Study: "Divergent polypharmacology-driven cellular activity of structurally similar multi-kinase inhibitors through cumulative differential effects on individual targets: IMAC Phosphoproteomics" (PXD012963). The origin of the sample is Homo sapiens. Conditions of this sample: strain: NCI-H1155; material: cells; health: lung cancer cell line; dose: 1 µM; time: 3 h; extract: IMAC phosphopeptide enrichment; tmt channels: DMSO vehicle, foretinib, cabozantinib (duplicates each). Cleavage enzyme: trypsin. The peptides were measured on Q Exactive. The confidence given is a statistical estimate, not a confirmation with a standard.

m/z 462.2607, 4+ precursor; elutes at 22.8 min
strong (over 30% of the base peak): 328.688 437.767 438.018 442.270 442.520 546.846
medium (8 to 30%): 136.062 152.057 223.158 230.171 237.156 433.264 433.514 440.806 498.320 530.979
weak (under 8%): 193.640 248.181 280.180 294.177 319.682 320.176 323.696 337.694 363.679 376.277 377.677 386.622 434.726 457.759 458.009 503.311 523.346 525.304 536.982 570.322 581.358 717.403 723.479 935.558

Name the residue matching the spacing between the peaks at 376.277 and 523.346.
With a residue mass of 147.068, phenylalanine (F) matches the gap of 147.069.

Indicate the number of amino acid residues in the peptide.
Length: 9 residues.

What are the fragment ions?
y1 +K(+229.16) = 376.28 | y2 +F = 523.35 | y3^2 +K(+229.16) = 440.81 | y4^2 +D = 498.32 | y5^2 +P = 546.85 | b1^2 +(+229.16)-R = 193.64 | b2^2 +S = 237.16 | b3^2 +N = 294.18 | b4^2 +S(+79.97) = 377.68 | y6-H3PO4^2 = 581.36 | b3-NH3 = 570.32 | b4-H3PO4^2 = 328.69 | b6-H3PO4^2 = 434.73 | prec-H3PO4^4 = 437.77 | prec-H2O^4 = 457.76 | prec-NH3^4 = 458.01 | whole tag = 230.17 | prec-H3PO4^4 13C = 438.02

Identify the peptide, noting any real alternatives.
(+229.16)-RSNS(+79.97)PDK(+229.16)FK(+229.16), 0.99

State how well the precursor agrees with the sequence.
Error +1.0 ppm vs. calculated m/z 462.2602.